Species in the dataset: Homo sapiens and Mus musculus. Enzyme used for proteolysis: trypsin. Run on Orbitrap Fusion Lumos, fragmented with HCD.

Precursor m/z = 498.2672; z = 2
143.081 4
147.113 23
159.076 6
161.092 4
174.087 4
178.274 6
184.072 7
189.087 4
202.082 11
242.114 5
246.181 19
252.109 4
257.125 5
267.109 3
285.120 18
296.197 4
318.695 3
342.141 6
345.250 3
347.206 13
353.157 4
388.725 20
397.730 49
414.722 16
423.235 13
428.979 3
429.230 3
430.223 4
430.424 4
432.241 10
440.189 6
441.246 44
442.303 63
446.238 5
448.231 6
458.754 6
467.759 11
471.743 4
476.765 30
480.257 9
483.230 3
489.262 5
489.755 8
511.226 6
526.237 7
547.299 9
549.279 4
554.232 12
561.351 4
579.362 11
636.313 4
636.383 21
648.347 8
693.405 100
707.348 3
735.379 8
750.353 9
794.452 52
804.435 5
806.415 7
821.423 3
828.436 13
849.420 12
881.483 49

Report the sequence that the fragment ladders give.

For the precursor at m/z 498.2672 in charge state 2+, the neutral mass is 994.520 Da.

y-ion series, C-terminus onward, starting at 19.018 (water plus a proton):
y1 147.113: +128.095 = K
y2 246.181: +99.068 = V
y3 345.250: +99.069 = V
y4 442.303: +97.053 = P
y5 579.362: +137.059 = H
y6 636.383: +57.021 = G
y7 693.405: +57.022 = G
y8 794.452: +101.047 = T
y9 881.483: +87.031 = S
Intact peptide (MH+) less the final y ion: 114.04 = a gap consistent with N, or G + G

b ladder from the N-terminus, baseline proton = 1.007:
b2 202.082: +201.075 = tentatively N + S, order unknown
b(n) 554.232: +352.150 = an unassigned stretch
b(n) 750.353: +196.121 = tentatively P + V, order unknown
b(n) 849.420: +99.067 = V
MH+ - H2O - last b ion: 128.10 = K

Sequence with mass gaps: [gap 114.04]STGGHPVVK.

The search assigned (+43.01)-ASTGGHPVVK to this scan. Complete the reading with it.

The gap of 114.04 is (+43.01)-A, calculated 114.043.
The peptide's calculated mass is 994.520 Da.

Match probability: 90%
Annotated peaks:
m/z 693.405: y7
m/z 442.303: y4
m/z 794.452: y8
m/z 881.483: y9
m/z 397.730: y8++
m/z 441.246: y9++
m/z 147.113: y1
m/z 636.383: y6
m/z 388.725: y8-H2O++
m/z 246.181: y2
m/z 285.120: b3-H2O
m/z 347.206: y7++
m/z 554.232: b6
m/z 849.420: b9
m/z 202.082: b2
m/z 579.362: y5
m/z 432.241: y9-H2O++
m/z 750.353: b8
m/z 489.755: parent-NH3++
m/z 184.072: b2-H2O
m/z 526.237: a6
m/z 159.076: int. TG
m/z 342.141: b4-H2O
m/z 489.262: parent-H2O++
m/z 296.197: int. PVV
m/z 353.157: int. TGGH
m/z 174.087: a2
m/z 161.092: int. ST-CO
m/z 189.087: int. ST
m/z 252.109: int. GGH
m/z 345.250: y3
m/z 821.423: a9
m/z 318.695: y6++